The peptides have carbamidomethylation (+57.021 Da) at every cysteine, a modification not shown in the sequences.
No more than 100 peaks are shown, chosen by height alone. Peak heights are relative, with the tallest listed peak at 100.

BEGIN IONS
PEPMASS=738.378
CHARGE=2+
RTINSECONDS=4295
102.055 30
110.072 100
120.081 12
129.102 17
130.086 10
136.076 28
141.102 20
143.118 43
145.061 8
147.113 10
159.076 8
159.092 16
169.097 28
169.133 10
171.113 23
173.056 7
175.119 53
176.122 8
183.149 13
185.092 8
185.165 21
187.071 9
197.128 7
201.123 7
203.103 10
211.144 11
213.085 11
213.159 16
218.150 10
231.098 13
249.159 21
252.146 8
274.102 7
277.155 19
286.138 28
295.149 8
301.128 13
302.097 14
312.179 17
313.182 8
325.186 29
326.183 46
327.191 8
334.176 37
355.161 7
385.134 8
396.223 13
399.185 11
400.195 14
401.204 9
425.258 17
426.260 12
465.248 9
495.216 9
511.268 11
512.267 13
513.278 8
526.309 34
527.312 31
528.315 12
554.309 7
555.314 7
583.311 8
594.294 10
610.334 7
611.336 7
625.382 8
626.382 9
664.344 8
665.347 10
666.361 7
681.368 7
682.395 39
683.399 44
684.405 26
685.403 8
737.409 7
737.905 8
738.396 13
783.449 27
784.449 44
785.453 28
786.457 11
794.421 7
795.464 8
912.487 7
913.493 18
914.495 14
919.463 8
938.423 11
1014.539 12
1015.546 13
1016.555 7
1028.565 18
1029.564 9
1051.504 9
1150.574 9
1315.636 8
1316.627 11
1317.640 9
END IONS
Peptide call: GLDASIEHDIVHGL, high, 90%
Modifications: none | Formula: C64H102N18O22 | Explained intensity: 23% | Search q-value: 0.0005 | Precursor neutral mass: 1474.741 Da | Termini: one end was not made by the enzyme | Order taken from the database: G1-L2, A4-I6, E7-D9, H12-L14
Ions assigned: y3 (326.18) | y8 (919.46) | b2 (171.11) | b3 (286.14) | b9 (938.42) | b10 (1051.50) | b11 (1150.57) | y9-H2O (1014.54) | a2 (143.12) | internal DAS (274.10) | internal ASIE (401.20) | internal HDIV (465.25) | E immonium (102.06) | H immonium (110.07) | y9-H2O iso1 (1015.55) | y9-H2O iso2 (1016.56)

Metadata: For digestion, trypsin was used. MS/MS on Q Exactive HF, fragmentation by HCD.